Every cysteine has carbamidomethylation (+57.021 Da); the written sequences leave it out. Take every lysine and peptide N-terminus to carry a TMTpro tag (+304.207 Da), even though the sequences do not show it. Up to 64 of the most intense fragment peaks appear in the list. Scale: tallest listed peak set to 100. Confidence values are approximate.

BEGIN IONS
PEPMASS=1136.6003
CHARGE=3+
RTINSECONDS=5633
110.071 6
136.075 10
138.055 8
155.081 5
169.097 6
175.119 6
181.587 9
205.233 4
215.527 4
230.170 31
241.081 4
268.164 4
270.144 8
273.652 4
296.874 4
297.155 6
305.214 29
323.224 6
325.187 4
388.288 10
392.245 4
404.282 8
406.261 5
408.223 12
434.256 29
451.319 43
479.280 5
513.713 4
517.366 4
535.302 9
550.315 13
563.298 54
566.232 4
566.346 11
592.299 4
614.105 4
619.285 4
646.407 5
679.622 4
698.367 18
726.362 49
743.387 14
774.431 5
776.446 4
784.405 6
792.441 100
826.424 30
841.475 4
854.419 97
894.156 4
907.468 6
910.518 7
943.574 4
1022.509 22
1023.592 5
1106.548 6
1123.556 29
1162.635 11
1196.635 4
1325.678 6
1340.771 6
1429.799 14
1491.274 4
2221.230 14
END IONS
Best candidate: EEYQPATPGLGM(+15.99)FVEVKDPEDK
ID confidence: very likely
Modified residues: oxidation on M12
Molecular formula: C134[13C]21H242N28[15N]6O48S
Calculated mass: 3406.7788 Da
Mass error: +0.1 ppm
Matched intensity: 69%
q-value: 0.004
Source protein: Transmembrane emp24 domain-containing protein 9 (Tmed9, Q99KF1)
Taxon: Mus musculus
Measured neutral mass: 3406.779 Da
Order not shown by the fragments: P5-A6, P8-K17, P19-E20
Fragment annotation:
m/z 451.319: y_1
m/z 566.346: y_2
m/z 792.441: y_4
m/z 907.468: y_5
m/z 434.256: b_1
m/z 563.298: b_2
m/z 726.362: b_3
m/z 854.419: b_4
m/z 1022.509: b_6
m/z 1123.556: b_7
m/z 774.431: y_4-H2O
m/z 2221.230: y_15-CH4SO
m/z 406.261: a_1
m/z 535.302: a_2
m/z 698.367: a_3
m/z 826.424: a_4
m/z 155.081: internal PG
m/z 169.097: internal PA
m/z 268.164: internal PGL
m/z 270.144: internal PAT
m/z 297.155: internal QPA
m/z 325.187: internal PGLG
m/z 776.446: internal EVKD
m/z 136.075: imm(Y)
m/z 305.214: whole tag

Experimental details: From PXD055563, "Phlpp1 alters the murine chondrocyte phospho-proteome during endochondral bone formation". Sample origin: Mus musculus. Peptides were generated by digestion with trypsin. Instrument for these spectra: Orbitrap Fusion Lumos.